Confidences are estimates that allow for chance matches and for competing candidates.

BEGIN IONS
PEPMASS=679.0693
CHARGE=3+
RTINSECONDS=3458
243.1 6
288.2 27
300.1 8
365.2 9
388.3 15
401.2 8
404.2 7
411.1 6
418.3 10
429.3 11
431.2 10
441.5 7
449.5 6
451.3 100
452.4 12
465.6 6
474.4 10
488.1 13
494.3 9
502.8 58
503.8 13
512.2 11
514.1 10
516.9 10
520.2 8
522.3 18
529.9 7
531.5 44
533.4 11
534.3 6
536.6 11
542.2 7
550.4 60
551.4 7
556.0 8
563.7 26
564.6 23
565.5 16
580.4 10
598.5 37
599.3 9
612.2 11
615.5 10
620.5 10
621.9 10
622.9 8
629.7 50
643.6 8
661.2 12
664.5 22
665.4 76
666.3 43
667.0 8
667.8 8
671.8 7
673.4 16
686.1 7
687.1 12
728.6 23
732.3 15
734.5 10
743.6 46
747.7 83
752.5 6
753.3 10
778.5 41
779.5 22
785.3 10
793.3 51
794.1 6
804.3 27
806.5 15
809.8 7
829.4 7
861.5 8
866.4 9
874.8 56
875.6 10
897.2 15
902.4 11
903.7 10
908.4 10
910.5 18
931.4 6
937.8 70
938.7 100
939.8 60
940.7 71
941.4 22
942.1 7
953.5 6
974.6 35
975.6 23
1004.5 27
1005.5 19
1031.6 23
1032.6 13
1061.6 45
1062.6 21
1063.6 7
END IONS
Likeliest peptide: LEGELK[TMTpro]GPELDVK[TMTpro]
Match confidence: 0.99
Molecular formula: C79[13C]14H157N17[15N]4O28
Calculated mass: 2034.1858 Da
Precursor error: +0.1 ppm
Share of listed intensity explained: 48%
Observed mass: 2034.186 Da
Ion assignments: 451.3 [y1], 550.4 [y2], 665.4 [y3], 778.5 [y4], 502.8 [y6^2], 1061.6 [y7], 531.5 [y7^2], 747.7 [y8^2], 804.3 [y9^2], 897.2 [y11^2], 598.5 [y11^3], 243.1 [b2], 300.1 [b3], 542.2 [b5], 974.6 [b6], 1031.6 [b7], 629.7 [b9^2], 686.1 [b10^2], 743.6 [b11^2], 793.3 [b12^2], 556.0 [b8-H2O^2], 734.5 [b11-H2O^2], 401.2 [a4], 673.4 [parent-H2O^3], 452.4 [y1 iso1], 551.4 [y2 iso1], 666.3 [y3 iso1], 779.5 [y4 iso1], 975.6 [b6 iso1], 1032.6 [b7 iso1], 1062.6 [y7 iso1]

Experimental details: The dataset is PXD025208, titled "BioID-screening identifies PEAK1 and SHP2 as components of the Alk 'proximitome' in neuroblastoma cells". In terms of species, the sample is from Homo sapiens. Conditions of this sample: strain: neuroblastoma cell line expressing inducible ALK-BirA*; material: cells; extract: streptavidin pull-down of biotinylated proteins. The proteins underwent trypsin digestion. The measurements used Orbitrap Fusion Lumos as the mass spectrometer and CID for fragmentation. Expect fragment mass errors of up to 0.5 m/z.